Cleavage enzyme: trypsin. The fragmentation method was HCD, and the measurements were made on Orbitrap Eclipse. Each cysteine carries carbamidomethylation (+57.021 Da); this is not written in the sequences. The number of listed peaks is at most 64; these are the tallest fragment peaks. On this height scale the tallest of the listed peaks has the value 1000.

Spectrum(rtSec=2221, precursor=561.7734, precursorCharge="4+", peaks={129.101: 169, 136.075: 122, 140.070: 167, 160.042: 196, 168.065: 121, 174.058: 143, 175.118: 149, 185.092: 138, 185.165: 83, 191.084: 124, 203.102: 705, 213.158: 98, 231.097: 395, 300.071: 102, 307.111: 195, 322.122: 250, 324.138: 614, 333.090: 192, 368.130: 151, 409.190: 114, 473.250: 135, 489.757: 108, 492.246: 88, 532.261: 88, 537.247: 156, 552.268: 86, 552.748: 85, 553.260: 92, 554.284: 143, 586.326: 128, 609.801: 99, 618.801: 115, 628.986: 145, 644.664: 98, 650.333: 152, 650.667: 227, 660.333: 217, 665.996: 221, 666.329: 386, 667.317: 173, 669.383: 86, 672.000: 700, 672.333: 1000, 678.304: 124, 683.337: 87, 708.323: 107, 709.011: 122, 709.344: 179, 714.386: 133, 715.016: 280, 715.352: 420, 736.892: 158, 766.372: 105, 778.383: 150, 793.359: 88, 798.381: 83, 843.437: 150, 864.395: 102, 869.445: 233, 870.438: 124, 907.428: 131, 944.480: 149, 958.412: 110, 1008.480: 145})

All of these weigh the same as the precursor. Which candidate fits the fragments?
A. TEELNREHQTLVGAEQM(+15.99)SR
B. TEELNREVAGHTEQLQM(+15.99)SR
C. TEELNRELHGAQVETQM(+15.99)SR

Pick B, TEELNREVAGHTEQLQM(+15.99)SR.

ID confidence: confident, 99%
Peaks accounted for: 672.333 = y_17^3 isotope, 203.102 = a_2, 672.000 = y_17^3, 715.352 = y_18^3 isotope, 231.097 = b_2, 715.016 = y_18^3, 660.333 = b_12-18^2, 537.247 = y_4, 650.333 = y_5, 778.383 = y_6, 843.437 = y_7-64, 944.480 = y_8-64, 175.118 = y_1, 628.986 = y_16^3, 1008.480 = y_8, 473.250 = y_4-64, 907.428 = y_7, 618.801 = b_11^2, 409.190 = y_3, 609.801 = b_11-18^2, 532.261 = b_14^3